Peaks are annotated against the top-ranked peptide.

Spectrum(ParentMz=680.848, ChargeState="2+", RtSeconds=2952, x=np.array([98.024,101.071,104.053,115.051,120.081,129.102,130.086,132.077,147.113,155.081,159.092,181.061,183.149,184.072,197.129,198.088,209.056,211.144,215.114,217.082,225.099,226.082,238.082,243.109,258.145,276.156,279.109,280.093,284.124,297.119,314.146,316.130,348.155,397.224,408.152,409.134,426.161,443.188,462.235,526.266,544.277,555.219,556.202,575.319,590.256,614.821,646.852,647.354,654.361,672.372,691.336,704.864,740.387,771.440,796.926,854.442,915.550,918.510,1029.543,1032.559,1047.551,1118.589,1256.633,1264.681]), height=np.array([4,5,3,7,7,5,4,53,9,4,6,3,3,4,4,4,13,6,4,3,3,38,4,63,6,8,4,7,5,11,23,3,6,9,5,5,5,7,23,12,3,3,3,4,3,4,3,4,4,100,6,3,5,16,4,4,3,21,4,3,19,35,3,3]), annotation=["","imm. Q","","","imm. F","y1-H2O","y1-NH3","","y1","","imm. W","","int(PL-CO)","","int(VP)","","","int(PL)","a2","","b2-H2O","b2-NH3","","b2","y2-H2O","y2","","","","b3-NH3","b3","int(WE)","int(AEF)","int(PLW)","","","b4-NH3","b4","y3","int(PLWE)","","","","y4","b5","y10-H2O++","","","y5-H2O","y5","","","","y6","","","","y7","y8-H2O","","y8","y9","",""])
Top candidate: NQAEFVPLWEK 99%
Modified residues: none | Monoisotopic mass: 1359.6823 Da | Matched intensity: 73% | Bond coverage: 9 of 10 | Source protein: Histidinol-phosphate aminotransferase (hisC, P73807) | Organism: Synechocystis sp. | Measured neutral mass: 1359.681 Da

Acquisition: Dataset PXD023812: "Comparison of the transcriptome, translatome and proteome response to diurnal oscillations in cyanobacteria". The analysed material came from Synechocystis sp. PCC 6803 substr. GT-I. Experimental condition: strain: PCC 6803 substrain GT-I; material: cells; medium: BG-11; setting: turbidostat photobioreactor, artificial day-night light regime, 7% CO2. The protein sample was treated with trypsin for digestion. The fragmentation method was HCD, and the measurements were made on Q Exactive HF.